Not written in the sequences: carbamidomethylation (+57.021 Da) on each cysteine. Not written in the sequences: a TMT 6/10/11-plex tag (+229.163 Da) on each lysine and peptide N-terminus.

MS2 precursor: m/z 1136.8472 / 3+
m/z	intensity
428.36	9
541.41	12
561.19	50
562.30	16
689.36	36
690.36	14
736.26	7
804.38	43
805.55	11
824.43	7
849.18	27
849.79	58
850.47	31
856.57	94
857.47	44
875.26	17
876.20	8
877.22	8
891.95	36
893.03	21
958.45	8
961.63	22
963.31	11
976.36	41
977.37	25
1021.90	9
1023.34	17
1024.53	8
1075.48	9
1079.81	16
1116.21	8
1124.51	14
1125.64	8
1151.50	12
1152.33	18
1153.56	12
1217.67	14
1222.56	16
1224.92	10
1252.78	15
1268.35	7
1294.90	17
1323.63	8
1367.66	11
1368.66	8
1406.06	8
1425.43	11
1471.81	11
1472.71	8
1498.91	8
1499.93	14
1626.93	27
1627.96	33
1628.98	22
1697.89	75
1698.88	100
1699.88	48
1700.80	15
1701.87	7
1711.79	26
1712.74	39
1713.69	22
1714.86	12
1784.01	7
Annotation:
561.19	y4
689.36	y5
804.38	y6
976.36	y8
1075.48	y9
1222.56	y10
1323.63	y11
1711.79	y14
856.57	y14^2
891.95	y15^2
1021.90	y17^2
1224.92	y20^2
428.36	b2
541.41	b3
961.63	b7
1252.78	b9
1367.66	b10
1498.91	b11
1626.93	b12
1697.89	b13
849.79	b13^2
958.45	y8-H2O
562.30	y4 M+1
690.36	y5 M+1
805.55	y6 M+1
977.37	y8 M+1
1368.66	b10 M+1
1627.96	b12 M+1
Sequences that fit: {"VVLSEGFYQDMQAPMCTM(+15.99)VTADQPECR": "95%"}
Error: +0.9 ppm | Matched intensity: 53% | Backbone bonds with an ion: 15 of 26 | Protein: beta-N-acetylhexosaminidase (PAPYR_883, A0ABQ8UT37) | Neutral mass: 3407.520 Da | Residues whose order the peaks leave open: V1-V2, S4-F7, Y8-Q9, P14-C16, T20-A21, P24-R27

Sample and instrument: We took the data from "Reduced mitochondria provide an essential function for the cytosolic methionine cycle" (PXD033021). Sample origin: Paratrimastix pyriformis. Digestion: trypsin. The peptide ions were fragmented by CID; the mass spectrometer was Orbitrap Fusion. Fragment tolerance: 0.5 m/z.